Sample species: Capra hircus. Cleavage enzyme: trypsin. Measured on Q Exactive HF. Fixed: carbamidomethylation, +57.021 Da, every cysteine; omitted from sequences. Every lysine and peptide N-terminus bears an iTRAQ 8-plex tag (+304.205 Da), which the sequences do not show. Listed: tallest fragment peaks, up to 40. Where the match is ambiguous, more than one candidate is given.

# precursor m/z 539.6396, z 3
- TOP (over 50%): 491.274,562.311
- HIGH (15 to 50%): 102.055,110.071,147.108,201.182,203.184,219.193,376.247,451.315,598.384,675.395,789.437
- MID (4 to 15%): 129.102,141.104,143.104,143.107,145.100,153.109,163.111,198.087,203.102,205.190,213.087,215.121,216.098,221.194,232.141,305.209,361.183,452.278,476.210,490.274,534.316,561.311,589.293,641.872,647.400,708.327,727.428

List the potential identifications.
ADAINTEFK
Match confidence: secure
Competing matches: nothing close

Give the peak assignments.
- 102.055: immonium E
- 198.087: internal-NT-H2O
- 216.098: internal-NT
- 305.209: whole tag
- 376.247: b1
- 451.315: y1
- 491.274: b2
- 534.316: a3
- 562.311: b3
- 598.384: y2
- 647.400: a4
- 675.395: b4
- 727.428: y3
- 789.437: b5

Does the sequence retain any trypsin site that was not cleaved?
None were missed.

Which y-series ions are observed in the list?
y1, y2 and y3.

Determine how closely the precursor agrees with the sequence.
Expected m/z 539.6416; deviation -3.8 ppm.

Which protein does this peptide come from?
Vimentin (VIM, A0A8C2RW95), residues 103 to 111.